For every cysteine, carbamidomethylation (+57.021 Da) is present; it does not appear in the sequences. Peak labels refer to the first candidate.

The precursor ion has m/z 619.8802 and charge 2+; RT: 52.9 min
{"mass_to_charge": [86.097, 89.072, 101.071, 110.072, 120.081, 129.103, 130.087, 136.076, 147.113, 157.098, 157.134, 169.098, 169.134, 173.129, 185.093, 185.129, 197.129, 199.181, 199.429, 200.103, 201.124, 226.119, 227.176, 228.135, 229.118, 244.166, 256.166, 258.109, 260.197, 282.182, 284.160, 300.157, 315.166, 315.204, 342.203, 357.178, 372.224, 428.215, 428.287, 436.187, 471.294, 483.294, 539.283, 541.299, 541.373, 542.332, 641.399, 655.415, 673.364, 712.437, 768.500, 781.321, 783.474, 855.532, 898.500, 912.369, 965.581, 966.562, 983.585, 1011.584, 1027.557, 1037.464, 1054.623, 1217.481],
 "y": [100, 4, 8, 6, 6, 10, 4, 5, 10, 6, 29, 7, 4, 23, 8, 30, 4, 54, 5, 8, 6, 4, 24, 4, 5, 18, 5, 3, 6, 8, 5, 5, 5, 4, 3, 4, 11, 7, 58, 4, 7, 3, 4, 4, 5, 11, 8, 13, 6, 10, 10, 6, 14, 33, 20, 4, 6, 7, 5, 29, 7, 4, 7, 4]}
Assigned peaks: 147.113 [y1]; 260.197 [y2]; 428.287 [y4]; 541.373 [y5]; 655.415 [y6]; 768.500 [y7]; 855.532 [y8]; 983.585 [y9]; 1054.623 [y10]; 185.129 [b2]; 256.166 [b3]; 129.103 [y1-H2O]; 130.087 [y1-NH3]; 965.581 [y9-H2O]; 966.562 [y9-NH3]; 483.294 [y9-H2O²⁺]; 157.134 [a2]; 169.098 [internal PA]; 173.129 [internal SL-CO]; 200.103 [internal AQ]; 201.124 [internal SL]; 228.135 [internal LN]; 282.182 [internal IPA]; 315.166 [internal SLN]; 86.097 [imm. L/I]; 101.071 [imm. Q]
Best hit: ALAQSLNIPAIK
Match probability: 0.99
Modified residues: none
Theoretical neutral mass: 1237.7394 Da
Error: +5.2 ppm
Share of listed intensity explained: 55%
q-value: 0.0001
Precursor neutral mass: 1237.746 Da
Probably mixed in: SPVLIIQGHMDMVCEK/3 at m/z 619.64, with 185.093 [b2]; 284.160 [b3]; 436.187 [y3]; 781.321 [y6]; 912.369 [y7]

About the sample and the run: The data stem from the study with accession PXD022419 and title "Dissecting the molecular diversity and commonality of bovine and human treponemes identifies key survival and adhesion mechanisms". Experimental condition: organism: Treponema phagedenis; material: cell pellet. Protease used: trypsin. MS instrument: Q Exactive.